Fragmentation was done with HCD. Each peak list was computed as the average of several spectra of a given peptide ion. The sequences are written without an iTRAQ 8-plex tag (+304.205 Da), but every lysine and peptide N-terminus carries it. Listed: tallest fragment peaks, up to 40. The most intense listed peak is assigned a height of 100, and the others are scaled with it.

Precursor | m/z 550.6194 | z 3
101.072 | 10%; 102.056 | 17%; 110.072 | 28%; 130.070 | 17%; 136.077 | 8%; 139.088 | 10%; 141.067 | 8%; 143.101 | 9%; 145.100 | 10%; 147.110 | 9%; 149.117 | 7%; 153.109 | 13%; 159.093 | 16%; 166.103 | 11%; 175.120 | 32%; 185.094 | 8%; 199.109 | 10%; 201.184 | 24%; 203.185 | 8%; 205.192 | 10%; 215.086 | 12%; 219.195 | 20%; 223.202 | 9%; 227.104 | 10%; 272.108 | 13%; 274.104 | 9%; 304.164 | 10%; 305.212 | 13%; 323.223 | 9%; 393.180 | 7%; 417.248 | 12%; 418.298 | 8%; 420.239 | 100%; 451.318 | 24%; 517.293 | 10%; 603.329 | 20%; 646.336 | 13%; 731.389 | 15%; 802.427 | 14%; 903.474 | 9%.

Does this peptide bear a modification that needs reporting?
No, nothing to report.

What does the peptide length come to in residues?
The peptide is 11 residues long.

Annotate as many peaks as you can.
y1 +R = 175.12; y2 +E = 304.16; y3 +I = 417.25; y4 +W = 603.33; y5 +Q = 731.39; y6 +A = 802.43; y7 +T = 903.47; b1 +D = 420.24; b2 +P = 517.29; b3 +E = 646.34; internal-PE-CO = 199.11; internal-PE = 227.10; Q immonium = 101.07; E immonium = 102.06; W immonium = 159.09; tag ion = 305.21

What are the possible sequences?
* DPETTAQWIER: near certain

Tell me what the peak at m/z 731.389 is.
m/z 731.389 is assigned as y5, that is, the last 5 residues (QWIER), charge 1+.